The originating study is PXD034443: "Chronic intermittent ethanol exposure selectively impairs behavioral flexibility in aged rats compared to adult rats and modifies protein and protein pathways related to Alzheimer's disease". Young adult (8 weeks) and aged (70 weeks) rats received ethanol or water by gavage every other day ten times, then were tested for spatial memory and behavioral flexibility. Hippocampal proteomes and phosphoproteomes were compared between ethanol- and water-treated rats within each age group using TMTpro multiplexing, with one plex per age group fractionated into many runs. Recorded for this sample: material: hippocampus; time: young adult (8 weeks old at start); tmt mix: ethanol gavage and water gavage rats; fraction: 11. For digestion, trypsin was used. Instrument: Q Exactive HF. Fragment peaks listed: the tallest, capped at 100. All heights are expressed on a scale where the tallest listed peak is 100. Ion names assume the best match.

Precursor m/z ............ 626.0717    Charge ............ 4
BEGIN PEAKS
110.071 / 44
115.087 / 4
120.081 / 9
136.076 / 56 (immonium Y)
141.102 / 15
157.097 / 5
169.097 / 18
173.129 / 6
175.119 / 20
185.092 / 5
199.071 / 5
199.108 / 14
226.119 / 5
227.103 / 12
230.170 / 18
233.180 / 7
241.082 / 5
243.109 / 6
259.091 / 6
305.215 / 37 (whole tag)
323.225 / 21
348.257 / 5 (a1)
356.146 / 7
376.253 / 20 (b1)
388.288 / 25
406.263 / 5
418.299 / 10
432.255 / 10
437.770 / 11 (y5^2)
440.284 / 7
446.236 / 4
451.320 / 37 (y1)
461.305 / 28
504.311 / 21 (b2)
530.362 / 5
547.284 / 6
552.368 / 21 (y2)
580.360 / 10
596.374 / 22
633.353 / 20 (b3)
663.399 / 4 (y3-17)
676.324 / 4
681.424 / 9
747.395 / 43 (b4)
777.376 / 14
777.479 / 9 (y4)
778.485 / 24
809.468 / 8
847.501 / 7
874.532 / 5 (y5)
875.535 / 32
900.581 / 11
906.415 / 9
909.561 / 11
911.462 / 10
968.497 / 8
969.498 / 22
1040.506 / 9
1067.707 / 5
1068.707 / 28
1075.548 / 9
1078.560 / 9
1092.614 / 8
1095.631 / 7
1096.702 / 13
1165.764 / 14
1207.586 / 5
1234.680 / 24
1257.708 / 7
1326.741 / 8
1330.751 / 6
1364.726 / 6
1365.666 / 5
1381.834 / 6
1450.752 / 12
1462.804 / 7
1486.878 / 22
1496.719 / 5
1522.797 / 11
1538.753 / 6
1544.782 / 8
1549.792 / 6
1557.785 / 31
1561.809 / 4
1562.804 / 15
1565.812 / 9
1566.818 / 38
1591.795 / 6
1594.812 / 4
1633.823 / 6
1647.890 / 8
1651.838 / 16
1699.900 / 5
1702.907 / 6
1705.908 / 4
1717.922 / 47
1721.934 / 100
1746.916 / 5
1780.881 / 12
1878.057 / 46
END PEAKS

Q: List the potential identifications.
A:
1) [TMTpro]-AQENYEGSEEVSPPQTK[TMTpro] 99%

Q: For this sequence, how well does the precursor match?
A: Calculated m/z: 626.0717; error: -0.1 ppm.